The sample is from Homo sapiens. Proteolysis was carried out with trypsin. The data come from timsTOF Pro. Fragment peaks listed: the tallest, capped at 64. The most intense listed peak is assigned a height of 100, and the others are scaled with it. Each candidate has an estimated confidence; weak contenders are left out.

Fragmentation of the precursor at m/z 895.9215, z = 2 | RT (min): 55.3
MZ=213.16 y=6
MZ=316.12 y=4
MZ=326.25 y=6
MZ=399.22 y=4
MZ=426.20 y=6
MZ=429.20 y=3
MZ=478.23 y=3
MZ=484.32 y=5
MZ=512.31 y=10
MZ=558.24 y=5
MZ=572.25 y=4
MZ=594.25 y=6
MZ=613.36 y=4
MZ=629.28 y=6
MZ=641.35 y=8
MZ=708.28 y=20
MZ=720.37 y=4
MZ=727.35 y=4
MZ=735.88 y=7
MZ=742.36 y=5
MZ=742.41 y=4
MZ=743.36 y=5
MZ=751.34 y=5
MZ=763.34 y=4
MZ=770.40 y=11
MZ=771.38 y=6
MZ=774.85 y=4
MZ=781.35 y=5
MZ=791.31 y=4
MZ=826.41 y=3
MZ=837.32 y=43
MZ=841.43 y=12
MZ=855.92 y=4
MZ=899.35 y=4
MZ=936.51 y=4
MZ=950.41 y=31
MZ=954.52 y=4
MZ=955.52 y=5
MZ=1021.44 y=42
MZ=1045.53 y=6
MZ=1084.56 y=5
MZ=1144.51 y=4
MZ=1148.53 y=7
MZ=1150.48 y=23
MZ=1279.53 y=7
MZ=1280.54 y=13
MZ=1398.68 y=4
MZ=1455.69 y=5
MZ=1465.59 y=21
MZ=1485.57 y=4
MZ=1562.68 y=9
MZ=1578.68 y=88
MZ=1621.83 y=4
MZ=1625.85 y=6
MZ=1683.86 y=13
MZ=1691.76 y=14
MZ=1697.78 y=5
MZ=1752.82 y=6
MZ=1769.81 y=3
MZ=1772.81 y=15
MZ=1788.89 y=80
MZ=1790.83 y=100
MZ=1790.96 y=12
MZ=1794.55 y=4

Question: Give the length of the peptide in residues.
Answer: It has 16 residues.

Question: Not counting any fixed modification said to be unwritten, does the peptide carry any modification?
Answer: No.

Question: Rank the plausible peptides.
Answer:
1) VLLGEEEALEDDSESR: secure, 99%

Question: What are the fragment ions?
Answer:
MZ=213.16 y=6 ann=b2
MZ=316.12 y=4 ann=int(GEE)
MZ=326.25 y=6 ann=b3
MZ=399.22 y=4 ann=unassigned
MZ=426.20 y=6 ann=unassigned
MZ=429.20 y=3 ann=int(LGEE)
MZ=478.23 y=3 ann=y4
MZ=484.32 y=5 ann=a5
MZ=512.31 y=10 ann=b5
MZ=558.24 y=5 ann=unassigned
MZ=572.25 y=4 ann=unassigned
MZ=594.25 y=6 ann=unassigned
MZ=613.36 y=4 ann=a6
MZ=629.28 y=6 ann=unassigned
MZ=641.35 y=8 ann=b6
MZ=708.28 y=20 ann=y6
MZ=720.37 y=4 ann=unassigned
MZ=727.35 y=4 ann=unassigned
MZ=735.88 y=7 ann=unassigned
MZ=742.36 y=5 ann=unassigned
MZ=742.41 y=4 ann=unassigned
MZ=743.36 y=5 ann=unassigned
MZ=751.34 y=5 ann=unassigned
MZ=763.34 y=4 ann=unassigned
MZ=770.40 y=11 ann=b7
MZ=771.38 y=6 ann=unassigned
MZ=774.85 y=4 ann=unassigned
MZ=781.35 y=5 ann=unassigned
MZ=791.31 y=4 ann=unassigned
MZ=826.41 y=3 ann=unassigned
MZ=837.32 y=43 ann=y7
MZ=841.43 y=12 ann=b8
MZ=855.92 y=4 ann=unassigned
MZ=899.35 y=4 ann=unassigned
MZ=936.51 y=4 ann=b9-H2O
MZ=950.41 y=31 ann=y8
MZ=954.52 y=4 ann=b9
MZ=955.52 y=5 ann=b9 M+1
MZ=1021.44 y=42 ann=y9
MZ=1045.53 y=6 ann=unassigned
MZ=1084.56 y=5 ann=unassigned
MZ=1144.51 y=4 ann=unassigned
MZ=1148.53 y=7 ann=unassigned
MZ=1150.48 y=23 ann=y10
MZ=1279.53 y=7 ann=y11
MZ=1280.54 y=13 ann=unassigned
MZ=1398.68 y=4 ann=unassigned
MZ=1455.69 y=5 ann=unassigned
MZ=1465.59 y=21 ann=y13
MZ=1485.57 y=4 ann=unassigned
MZ=1562.68 y=9 ann=unassigned
MZ=1578.68 y=88 ann=y14
MZ=1621.83 y=4 ann=unassigned
MZ=1625.85 y=6 ann=unassigned
MZ=1683.86 y=13 ann=unassigned
MZ=1691.76 y=14 ann=y15
MZ=1697.78 y=5 ann=unassigned
MZ=1752.82 y=6 ann=unassigned
MZ=1769.81 y=3 ann=unassigned
MZ=1772.81 y=15 ann=unassigned
MZ=1788.89 y=80 ann=unassigned
MZ=1790.83 y=100 ann=precursor
MZ=1790.96 y=12 ann=unassigned
MZ=1794.55 y=4 ann=unassigned

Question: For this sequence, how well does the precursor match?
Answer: Referenced to the computed m/z of 895.9182, the error is +3.7 ppm.

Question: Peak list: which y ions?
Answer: y4, y6, y7, y8, y9, y10, y11, y13, y14 and y15.

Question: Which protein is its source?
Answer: Huntingtin (HTT, P42858), residues 443 to 458.